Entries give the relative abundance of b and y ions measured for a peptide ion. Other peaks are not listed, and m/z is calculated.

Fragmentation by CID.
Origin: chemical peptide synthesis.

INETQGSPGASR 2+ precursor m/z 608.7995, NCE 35
228.134 12 b2
262.151 7 y2
333.188 1 y3
357.177 11 b3
380.191 1 y8++
390.210 4 y4
430.715 1 y9++
458.225 11 b4
487.262 79 y5
495.236 11 y10++
552.257 18 y11++
574.294 20 y6
586.283 46 b5
631.316 100 y7
643.305 6 b6
730.337 20 b7
759.374 29 y8
827.389 2 b8
860.422 25 y9
955.448 8 b10
989.465 21 y10
1042.480 1 b11
1103.508 2 y11

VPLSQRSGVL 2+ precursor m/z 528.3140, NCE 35
197.128 4 b2
310.213 3 b3
397.245 2 b4
413.233 11 b8++
430.253 3 y8++
462.767 23 b9++
478.780 100 y9++
659.383 5 y6
681.404 3 b6
746.416 20 y7
825.458 4 b8
859.500 16 y8
924.526 3 b9
956.552 3 y9

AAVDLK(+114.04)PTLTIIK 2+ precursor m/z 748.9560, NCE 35
242.150 1 b3
260.197 2 y2
356.703 2 b6++
357.177 4 b4
373.281 2 y3
470.261 7 b5
474.329 6 y4
514.329 9 y8++
562.819 1 b10++
570.871 17 y9++
587.413 2 y5
619.361 3 b11++
628.385 17 y10++
675.903 2 b12++
677.919 17 y11++
688.460 2 y6
712.399 42 b6
713.437 10 y12++
785.513 100 y7
910.499 1 b8
1023.583 4 b9
1027.651 25 y8
1124.631 2 b10
1140.735 6 y9
1237.715 5 b11
1255.762 8 y10
1350.799 3 b12

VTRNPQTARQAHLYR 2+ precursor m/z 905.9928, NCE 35
471.267 14 b4
659.362 7 y5
670.863 7 y11++
727.884 14 y12++
737.405 14 b13++
787.421 14 y6
797.426 14 b7
805.935 71 y13++
818.937 100 b14++
856.459 14 y14++
868.464 21 b8
1024.565 14 b9
1340.718 21 y11

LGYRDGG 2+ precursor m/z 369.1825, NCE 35
133.061 3 y2
171.113 34 b2
248.088 3 y3
284.130 5 y5++
303.156 11 b5++
312.640 5 y6++
331.666 8 b6++
334.176 3 b3
404.189 15 y4
490.277 4 b4
567.252 94 y5
605.304 11 b5
624.274 100 y6

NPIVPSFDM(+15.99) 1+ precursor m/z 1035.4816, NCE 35
325.187 2 b3
424.255 5 b4
428.149 3 y3
515.181 1 y4
612.233 100 y5
711.302 20 y6
755.409 3 b7
824.386 2 y7
870.436 5 b8
921.439 7 y8

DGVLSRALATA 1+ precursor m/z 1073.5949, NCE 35
628.341 3 b6
812.462 1 b8
883.500 2 b9
901.547 1 y9
958.568 100 y10
984.547 3 b10

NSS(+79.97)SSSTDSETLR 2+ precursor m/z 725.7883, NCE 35
288.203 10 y2
369.081 13 b3
389.251 27 y3
411.204 2 y7++
456.113 3 b4
498.236 5 y9++
518.293 18 y4
543.145 11 b5
605.325 51 y5
625.251 8 y11++
630.177 3 b6
668.767 100 y12++
720.352 17 y6
731.224 2 b7
821.400 37 y7
846.251 14 b8
908.432 60 y8
933.283 3 b9
995.464 40 y9
1062.326 11 b10
1082.496 64 y10
1163.374 2 b11
1249.494 15 y11
1276.458 4 b12

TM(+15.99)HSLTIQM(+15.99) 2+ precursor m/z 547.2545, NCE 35
166.053 57 y1
237.094 5 b4++
249.090 7 b2
293.636 7 b5++
294.112 100 y2
344.160 2 b6++
386.149 9 b3
400.702 7 b7++
407.196 59 y3
423.213 2 y7++
464.731 32 b8++
473.181 25 b4
496.731 2 y8++
508.244 73 y4
586.265 39 b5
621.328 5 y5
687.313 36 b6
708.360 7 y6
800.397 75 b7
845.419 5 y7
928.456 45 b8

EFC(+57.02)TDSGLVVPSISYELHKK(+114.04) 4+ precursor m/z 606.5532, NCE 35
261.156 1 y1
389.251 1 y2
439.238 33 y10+++
466.253 1 y6++
472.261 12 y11+++
509.769 2 y7++
526.310 1 y3
538.197 4 b4
542.979 6 y13+++
561.986 3 y14+++
566.311 2 y8++
590.996 4 y15+++
639.394 1 y4
653.224 2 b5
658.354 100 y10++
663.021 4 y17+++
707.888 35 y11++
716.365 6 y18+++
740.256 1 b6
757.422 31 y12++
765.388 1 y19+++
768.436 1 y5
797.277 12 b7
813.964 3 y13++
842.475 2 y14++
885.991 2 y15++
910.361 10 b8
994.028 1 y17++
1009.430 10 b9
1108.498 2 b10

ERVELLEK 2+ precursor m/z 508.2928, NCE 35
147.113 5 y1
276.155 12 y2
286.151 6 b2
385.219 4 b3
389.239 9 y3
435.240 2 b7++
443.771 100 y7++
502.324 18 y4
514.262 11 b4
627.346 25 b5
631.366 4 y5
730.435 10 y6
740.430 71 b6
869.473 91 b7
886.536 2 y7

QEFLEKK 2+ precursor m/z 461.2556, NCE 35
147.113 3 y1
258.108 55 b2
259.171 4 y4++
275.208 9 y2
404.250 8 y3
405.177 3 b3
518.261 7 b4
647.304 10 b5
664.403 100 y5
775.398 6 b6
793.445 1 y6

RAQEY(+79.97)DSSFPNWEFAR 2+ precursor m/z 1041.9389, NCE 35
356.204 3 b3
393.224 13 y3
485.247 9 b4
522.267 8 y4
533.759 2 y8++
577.275 1 y9++
582.721 3 b9++
631.248 3 b10++
678.304 3 y11++
708.346 10 y5
728.276 6 b5
781.309 5 b12++
799.819 2 y12++
822.389 7 y6
843.303 92 b6
864.341 1 y13++
919.442 72 y7
928.370 7 y14++
930.335 8 b7
954.883 4 b15++
963.888 4 y15++
1017.367 11 b8
1066.510 17 y8
1153.542 12 y9
1164.436 33 b9
1240.575 100 y10
1261.489 2 b10
1355.601 6 y11
1375.531 10 b11
1561.611 7 b12
1598.631 8 y12
1690.653 11 b13
1727.674 2 y13
1837.722 8 b14
1855.732 1 y14
1908.759 5 b15
1926.769 3 y15

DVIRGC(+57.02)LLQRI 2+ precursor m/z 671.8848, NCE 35
271.158 12 b5++
416.262 19 y3
484.288 25 b4
529.346 25 y4
541.309 6 b5
564.837 12 y9++
642.430 19 y5
701.340 12 b6
802.460 12 y6
814.424 44 b7
859.482 100 y7
927.508 62 b8
1055.567 44 b9